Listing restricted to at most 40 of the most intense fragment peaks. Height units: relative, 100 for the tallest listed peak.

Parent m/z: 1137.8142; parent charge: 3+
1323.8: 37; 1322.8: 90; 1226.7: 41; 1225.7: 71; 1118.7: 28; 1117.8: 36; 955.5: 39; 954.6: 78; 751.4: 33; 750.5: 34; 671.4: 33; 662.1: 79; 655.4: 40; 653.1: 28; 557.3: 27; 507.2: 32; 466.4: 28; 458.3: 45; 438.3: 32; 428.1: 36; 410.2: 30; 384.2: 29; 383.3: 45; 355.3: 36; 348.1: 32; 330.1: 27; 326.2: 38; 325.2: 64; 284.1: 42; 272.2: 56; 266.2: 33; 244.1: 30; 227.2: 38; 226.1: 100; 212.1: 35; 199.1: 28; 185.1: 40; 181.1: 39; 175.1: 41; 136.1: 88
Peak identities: -
Peptide call: unassigned
Observed mass: 3410.421 Da

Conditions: The sample was obtained from Mus musculus. MS used: Orbitrap Fusion Lumos. The fragment scans are low resolution (about ±0.5 m/z).